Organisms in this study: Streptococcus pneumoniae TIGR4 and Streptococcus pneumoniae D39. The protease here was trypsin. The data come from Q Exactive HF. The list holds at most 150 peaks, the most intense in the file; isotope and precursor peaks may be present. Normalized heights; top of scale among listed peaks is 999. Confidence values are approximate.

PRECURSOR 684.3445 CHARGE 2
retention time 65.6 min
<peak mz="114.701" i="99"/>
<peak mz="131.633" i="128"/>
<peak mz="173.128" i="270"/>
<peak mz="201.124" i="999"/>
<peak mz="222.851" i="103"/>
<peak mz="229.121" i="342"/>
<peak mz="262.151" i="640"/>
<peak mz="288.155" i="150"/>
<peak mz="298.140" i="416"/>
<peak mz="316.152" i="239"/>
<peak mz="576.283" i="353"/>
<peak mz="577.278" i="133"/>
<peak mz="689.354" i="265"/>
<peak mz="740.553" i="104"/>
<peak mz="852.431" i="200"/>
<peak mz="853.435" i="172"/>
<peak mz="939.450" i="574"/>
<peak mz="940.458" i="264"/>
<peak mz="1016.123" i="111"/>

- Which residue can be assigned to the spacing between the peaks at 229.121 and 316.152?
  The residue mass of serine (S) is 87.032, which matches the gap of 87.031.

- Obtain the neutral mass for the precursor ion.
  Evaluating 2 × (m/z − 1.00728) gives 1366.674 Da.

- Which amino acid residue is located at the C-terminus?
  That is arginine (R).

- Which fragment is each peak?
  262.15 → y2
576.28 → y5
689.35 → y6
852.43 → y7
939.45 → y8
229.12 → b2
316.15 → b3
298.14 → b3-H2O
201.12 → a2
288.16 → a3
853.44 → y7 iso1
940.46 → y8 iso1

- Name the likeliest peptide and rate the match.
  DISLSYLAQDSR
Confidence: 99%

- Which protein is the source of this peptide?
  ABC transporter, ATP-binding protein (SPD_0998, A0A0H2ZQ80, Streptococcus pneumoniae), residues 65 to 76.

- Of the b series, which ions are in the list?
  b2 and b3.

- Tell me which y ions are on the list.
  y2, y5, y6, y7 and y8.

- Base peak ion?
  The ion observed at m/z 201.124 is a2. It represents the first 2 residues (DI), charge 1+, minus CO.